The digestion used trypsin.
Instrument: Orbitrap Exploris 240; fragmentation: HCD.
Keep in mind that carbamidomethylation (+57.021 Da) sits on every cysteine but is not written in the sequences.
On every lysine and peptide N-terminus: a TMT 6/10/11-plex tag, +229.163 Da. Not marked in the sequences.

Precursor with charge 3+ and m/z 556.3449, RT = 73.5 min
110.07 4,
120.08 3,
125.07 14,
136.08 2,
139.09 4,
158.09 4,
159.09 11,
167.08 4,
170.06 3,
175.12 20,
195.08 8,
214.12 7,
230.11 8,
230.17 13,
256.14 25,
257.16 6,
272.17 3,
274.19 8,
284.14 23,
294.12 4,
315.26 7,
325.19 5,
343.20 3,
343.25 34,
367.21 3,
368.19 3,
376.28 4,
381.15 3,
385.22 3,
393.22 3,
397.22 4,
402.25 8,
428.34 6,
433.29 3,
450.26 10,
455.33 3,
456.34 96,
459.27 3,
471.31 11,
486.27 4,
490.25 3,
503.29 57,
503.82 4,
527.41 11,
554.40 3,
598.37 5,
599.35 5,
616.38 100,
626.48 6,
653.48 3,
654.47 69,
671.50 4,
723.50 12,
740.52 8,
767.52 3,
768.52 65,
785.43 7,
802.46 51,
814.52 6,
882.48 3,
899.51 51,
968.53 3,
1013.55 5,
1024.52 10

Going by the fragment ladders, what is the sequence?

The neutral mass of the precursor (m/z 556.3449, 3+) is 1666.013 Da.

y series, reading in from the C-terminus, initial value water plus a proton (19.018):
y1 175.12: +156.10 = R
y2 274.19: +99.07 = V
y3 402.25: +128.06 = Q
y4 503.29: +101.04 = T
y5 616.38: +113.09 = L/I
y6 802.46: +186.08 = W
y7 899.51: +97.05 = P
y8 1013.55: +114.04 = N
Step from the last y ion to MH+: 653.47 = residues left unassigned

Take a proton (1.007) as the start and read the b series from the N-terminus:
b1 343.25: +342.24 = L/I with the terminal +229.16
b2 456.34: +113.09 = L/I
b4 654.47: +198.13 = a gap consistent with V + V
b5 768.52: +114.05 = N

What the steps support is LL{198.13}NPWLTQVR; they leave the rest open. Each L may be isoleucine.

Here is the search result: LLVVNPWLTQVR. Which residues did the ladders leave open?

198.13 = VV (calculated 198.137)
Whole peptide: calculated 1666.013 Da, measured 1666.013.

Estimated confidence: 99%
Peak labels: y1+ 175.12; y2+ 274.19; y3+ 402.25; y4+ 503.29; y5+ 616.38; y6+ 802.46; y7+ 899.51; y7++ 450.26; y8+ 1013.55; b1+ 343.25; b2+ 456.34; b4+ 654.47; b5+ 768.52; y1-NH3+ 158.09; y2-NH3+ 257.16; y3-NH3+ 385.22; y4-NH3+ 486.27; y5-H2O+ 598.37; y5-NH3+ 599.35; y6-NH3+ 785.43; y6-NH3++ 393.22; y7-NH3+ 882.48; a1+ 315.26; a2+ 428.34; a3+ 527.41; a4+ 626.48; a5+ 740.52; int. VN 214.12; int. TQ 230.11; int. PW-CO 256.14; int. PW 284.14; int. LTQ-H2O 325.19; int. LTQ 343.20; int. PWL 397.22; imm(W) 159.09; tag ion 230.17